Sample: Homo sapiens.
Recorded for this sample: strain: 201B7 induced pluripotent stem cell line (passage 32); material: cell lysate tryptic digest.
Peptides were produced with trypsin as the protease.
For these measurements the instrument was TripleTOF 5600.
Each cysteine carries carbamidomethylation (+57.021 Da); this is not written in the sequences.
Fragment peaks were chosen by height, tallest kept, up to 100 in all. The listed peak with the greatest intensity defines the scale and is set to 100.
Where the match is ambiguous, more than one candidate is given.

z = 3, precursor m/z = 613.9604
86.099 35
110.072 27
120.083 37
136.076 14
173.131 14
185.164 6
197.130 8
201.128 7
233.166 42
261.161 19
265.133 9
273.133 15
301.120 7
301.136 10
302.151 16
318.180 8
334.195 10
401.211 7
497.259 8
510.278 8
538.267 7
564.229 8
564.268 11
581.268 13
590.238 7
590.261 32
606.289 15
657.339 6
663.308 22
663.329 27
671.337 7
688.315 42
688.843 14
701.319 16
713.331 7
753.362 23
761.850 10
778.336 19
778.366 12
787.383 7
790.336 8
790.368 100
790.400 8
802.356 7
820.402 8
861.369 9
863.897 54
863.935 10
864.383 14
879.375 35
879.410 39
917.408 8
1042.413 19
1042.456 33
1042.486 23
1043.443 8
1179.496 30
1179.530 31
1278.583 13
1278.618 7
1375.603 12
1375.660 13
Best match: IFGFPVHYTDVSNMGR
ID confidence: high
Calculated mass: 1838.8774 Da
Precursor error: -9.8 ppm
Intensity explained: 57%
Cleavages seen: 10 of 15
Observed mass: 1838.859 Da
Residues whose order the peaks leave open: V11-R16
Explained peaks: 790.368 y14++, 863.897 y15++, 688.315 y12++, 233.166 a2, 879.410 y8, 120.083 immonium F, 86.099 immonium L/I, 1042.456 y9, 590.261 y10++, 1179.530 y10, 110.072 immonium H, 663.329 y6, 261.161 b2, 302.151 internal-GFP, 136.076 immonium Y, 581.268 y10-H2O++, 1278.583 y11, 1375.660 y12, 778.366 y7, 761.850 y13++, 197.130 internal-PV, 318.180 b3